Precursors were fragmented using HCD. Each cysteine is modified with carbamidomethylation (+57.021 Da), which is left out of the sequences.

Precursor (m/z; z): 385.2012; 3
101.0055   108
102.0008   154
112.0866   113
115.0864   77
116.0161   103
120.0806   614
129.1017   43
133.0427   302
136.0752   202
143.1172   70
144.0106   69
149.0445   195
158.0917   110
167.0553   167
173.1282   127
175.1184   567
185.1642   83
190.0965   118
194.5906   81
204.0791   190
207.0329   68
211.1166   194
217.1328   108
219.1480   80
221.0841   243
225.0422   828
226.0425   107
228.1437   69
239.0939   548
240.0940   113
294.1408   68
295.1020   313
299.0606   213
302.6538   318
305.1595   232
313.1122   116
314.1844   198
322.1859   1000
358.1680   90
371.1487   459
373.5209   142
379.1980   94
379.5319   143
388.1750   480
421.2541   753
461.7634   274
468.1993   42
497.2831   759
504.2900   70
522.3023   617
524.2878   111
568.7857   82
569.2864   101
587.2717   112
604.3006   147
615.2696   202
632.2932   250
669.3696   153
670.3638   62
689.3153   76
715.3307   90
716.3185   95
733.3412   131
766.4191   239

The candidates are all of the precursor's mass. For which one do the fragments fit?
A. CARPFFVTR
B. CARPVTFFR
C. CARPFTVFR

CARPFTVFR (C). Matched b and y fragment ions: 9 for A, 8 for B and 12 for C.

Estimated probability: 99%
Peak assignments: 322.1859 y(2), 497.2831 y(8)++, 421.2541 y(3), 522.3023 y(4), 120.0806 immonium F, 175.1184 y(1), 388.1750 b(3), 371.1487 b(3)-NH3, 133.0427 a(1), 461.7634 y(7)++, 632.2932 b(5), 766.4191 y(6), 305.1595 y(2)-NH3, 615.2696 b(5)-NH3, 204.0791 a(2), 669.3696 y(5), 604.3006 a(5), 733.3412 b(6), 112.0866 immonium R-NH3, 158.0917 y(1)-NH3, 716.3185 b(6)-NH3, 379.1980 p-H2O+++, 358.1680 b(6)-H2O++, 715.3307 b(6)-H2O, 194.5906 b(3)++, 504.2900 y(4)-H2O, 228.1437 internal AR, 468.1993 b(4)-NH3